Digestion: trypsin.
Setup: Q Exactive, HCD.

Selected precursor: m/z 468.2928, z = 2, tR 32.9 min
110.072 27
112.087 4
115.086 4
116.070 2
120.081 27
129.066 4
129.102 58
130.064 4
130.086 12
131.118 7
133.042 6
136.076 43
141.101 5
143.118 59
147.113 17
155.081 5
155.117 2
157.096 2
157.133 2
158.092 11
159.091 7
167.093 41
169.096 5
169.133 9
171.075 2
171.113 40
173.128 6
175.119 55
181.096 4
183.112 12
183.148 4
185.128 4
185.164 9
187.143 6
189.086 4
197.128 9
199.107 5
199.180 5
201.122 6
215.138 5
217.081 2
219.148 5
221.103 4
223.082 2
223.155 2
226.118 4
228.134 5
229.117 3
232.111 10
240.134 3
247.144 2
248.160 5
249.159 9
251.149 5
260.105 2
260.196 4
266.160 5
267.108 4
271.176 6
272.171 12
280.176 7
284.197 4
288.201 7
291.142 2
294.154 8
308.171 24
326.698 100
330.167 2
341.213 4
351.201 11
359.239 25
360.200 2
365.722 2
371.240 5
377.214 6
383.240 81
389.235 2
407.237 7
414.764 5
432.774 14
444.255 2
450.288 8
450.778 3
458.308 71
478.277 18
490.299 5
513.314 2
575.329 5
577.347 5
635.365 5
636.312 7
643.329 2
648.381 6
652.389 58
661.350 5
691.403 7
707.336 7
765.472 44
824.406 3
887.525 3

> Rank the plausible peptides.
1) AVLH(+57.02)VALR [0.90]

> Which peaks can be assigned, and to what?
y1: 175.12
y2: 288.20
y3: 359.24
y4: 458.31
y5: 652.39
y5++: 326.70
y6: 765.47
y6++: 383.24
y7++: 432.77
b2: 171.11
b3: 284.20
b4: 478.28
b5: 577.35
b6: 648.38
y1-NH3: 158.09
y2-NH3: 271.18
y5-NH3: 635.37
a2: 143.12
int(AL-CO): 157.13
int(AL): 185.13
int(H(+57.02)V-CO): 266.16
int(LH(+57.02)-CO): 280.18
int(H(+57.02)V): 294.15
int(LH(+57.02)): 308.17
int(VLH(+57.02)): 407.24
H immonium: 110.07
R-NH3 immonium: 112.09